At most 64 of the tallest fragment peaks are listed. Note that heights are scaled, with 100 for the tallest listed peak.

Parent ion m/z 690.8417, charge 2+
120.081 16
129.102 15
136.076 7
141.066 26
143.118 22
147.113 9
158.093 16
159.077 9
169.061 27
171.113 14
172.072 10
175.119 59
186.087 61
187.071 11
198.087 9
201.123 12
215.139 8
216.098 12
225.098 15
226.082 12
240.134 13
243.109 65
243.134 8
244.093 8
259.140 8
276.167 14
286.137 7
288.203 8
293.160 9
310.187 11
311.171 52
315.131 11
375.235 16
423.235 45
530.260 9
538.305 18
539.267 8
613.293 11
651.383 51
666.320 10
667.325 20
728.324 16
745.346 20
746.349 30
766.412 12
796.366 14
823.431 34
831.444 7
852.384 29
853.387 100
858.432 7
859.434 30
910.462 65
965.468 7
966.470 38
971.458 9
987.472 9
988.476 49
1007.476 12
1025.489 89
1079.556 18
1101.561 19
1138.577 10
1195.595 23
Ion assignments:
175.12  y1
288.20  y2
375.24  y3
651.38  y5
766.41  y6
823.43  y7
910.46  y8
1025.49  y9
1138.58  y10
1195.60  y11
186.09  b2
243.11  b3
1007.48  y9-H2O
169.06  b2-NH3
225.10  b3-H2O
226.08  b3-NH3
158.09  a2
143.12  GL-CO internal
171.11  GL internal
172.07  NG internal
201.12  SL internal
286.14  GLD internal
136.08  Imm-Y
Candidate peptides:
* ANGLDSGDIYSLR, 0.99
Mods: none; Molecular formula: C58H93N17O22; Calculated mass: 1379.6681 Da; Mass error: +0.5 ppm; Stretches of unproven order: A1-N2, I9-Y10

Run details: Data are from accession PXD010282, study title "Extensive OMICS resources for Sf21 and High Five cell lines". Species in the dataset: Spodoptera frugiperda and Trichoplusia ni. Conditions of this sample: strain: Sf21; material: cells; extract: tryptic peptides, high pH reversed-phase prefractionated; method: MaxQuant Andromeda peak list, HCD FTMS. Digestion enzyme: trypsin. Charge deconvolution was applied to those fragments whose charge was readable.